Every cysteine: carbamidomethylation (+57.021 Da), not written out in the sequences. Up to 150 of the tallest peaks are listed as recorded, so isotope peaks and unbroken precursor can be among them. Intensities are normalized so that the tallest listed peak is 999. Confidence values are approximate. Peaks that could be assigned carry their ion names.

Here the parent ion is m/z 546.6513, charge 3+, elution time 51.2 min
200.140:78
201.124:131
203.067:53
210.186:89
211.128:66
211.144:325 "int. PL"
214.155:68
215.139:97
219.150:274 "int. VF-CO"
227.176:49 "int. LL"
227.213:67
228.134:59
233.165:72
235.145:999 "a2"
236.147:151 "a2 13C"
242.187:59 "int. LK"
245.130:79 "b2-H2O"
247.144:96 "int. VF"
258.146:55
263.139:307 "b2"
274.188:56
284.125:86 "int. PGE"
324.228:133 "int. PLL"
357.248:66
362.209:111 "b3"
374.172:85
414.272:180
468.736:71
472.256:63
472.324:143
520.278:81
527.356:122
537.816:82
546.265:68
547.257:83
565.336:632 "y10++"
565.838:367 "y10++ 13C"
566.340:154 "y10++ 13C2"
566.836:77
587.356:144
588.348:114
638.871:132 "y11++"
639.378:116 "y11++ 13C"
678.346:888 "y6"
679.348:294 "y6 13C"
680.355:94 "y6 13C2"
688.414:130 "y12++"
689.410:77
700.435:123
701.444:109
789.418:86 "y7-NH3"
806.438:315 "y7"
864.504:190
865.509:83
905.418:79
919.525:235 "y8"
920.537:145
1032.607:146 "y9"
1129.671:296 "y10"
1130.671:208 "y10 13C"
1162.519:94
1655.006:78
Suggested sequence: YVVFPLLKPGETFK, probability 99%
Modifications: none | Chemical formula: C82H124N16O19 | Monoisotopic mass: 1636.9229 Da | Precursor error: +5.6 ppm | Share of listed intensity explained: 68% | Backbone bonds with an ion: 7 of 13 | From protein: Tyrosine--tRNA ligase (LOC113510711, A0A6J1WGR6) | Residues: 263-276 | Measured neutral mass: 1636.932 Da | Residues the ladder does not order: Y1-V2, P9-K14

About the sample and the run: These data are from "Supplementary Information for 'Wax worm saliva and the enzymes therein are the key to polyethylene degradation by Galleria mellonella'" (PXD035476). The biological source of the sample is Galleria mellonella. Peptides were produced with trypsin as the protease. The mass spectrometer used for acquisition was Q Exactive HF.